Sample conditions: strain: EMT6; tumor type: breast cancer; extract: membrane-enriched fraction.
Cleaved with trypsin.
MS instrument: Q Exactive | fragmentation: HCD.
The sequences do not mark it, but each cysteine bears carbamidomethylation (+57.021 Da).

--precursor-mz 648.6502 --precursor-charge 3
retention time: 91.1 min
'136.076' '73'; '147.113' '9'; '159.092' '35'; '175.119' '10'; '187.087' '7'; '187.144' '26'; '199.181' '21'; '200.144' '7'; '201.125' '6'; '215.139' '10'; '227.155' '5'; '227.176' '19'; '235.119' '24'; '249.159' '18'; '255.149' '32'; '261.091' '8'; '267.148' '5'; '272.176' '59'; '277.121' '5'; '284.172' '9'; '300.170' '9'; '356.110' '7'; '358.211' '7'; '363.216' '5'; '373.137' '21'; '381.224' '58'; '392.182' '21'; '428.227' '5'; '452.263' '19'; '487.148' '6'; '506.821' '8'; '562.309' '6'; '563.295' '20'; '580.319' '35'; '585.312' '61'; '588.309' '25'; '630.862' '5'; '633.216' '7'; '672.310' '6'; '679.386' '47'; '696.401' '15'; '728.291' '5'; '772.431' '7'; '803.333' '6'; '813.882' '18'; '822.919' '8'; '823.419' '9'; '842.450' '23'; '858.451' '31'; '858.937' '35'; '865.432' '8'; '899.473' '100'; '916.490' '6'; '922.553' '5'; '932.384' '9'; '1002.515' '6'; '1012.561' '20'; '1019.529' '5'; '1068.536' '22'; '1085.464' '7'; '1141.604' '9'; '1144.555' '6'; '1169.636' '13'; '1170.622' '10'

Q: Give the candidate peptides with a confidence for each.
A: {"WIQDEMELGYVQAPHK": "99%"}

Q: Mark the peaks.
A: y1 = 147.113; y2 = 284.172; y3 = 381.224; y4 = 452.263; y5 = 580.319; y6 = 679.386; y7 = 842.450; y8 = 899.473; y9 = 1012.561; y10 = 1141.604; b2 = 300.170; b3 = 428.227; b5 = 672.310; b6 = 803.333; b7 = 932.384; y2-NH3 = 267.148; y3-H2O = 363.216; y5-NH3 = 563.295; y14-H2O++ = 813.882; b9-NH3 = 1085.464; a2 = 272.176; int. PH = 235.119; int. EM = 261.091; int. QDE = 373.137; immonium Y = 136.076; immonium W = 159.092

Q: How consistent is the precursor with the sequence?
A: By calculation the m/z is 648.6489, which means an error of +2.1 ppm.

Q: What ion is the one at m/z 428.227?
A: m/z 428.227, ion b3, the first 3 residues (WIQ), charge 1+.

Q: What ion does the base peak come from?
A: Assignment for m/z 899.473: y8, i.e. the last 8 residues (GYVQAPHK), charge 1+.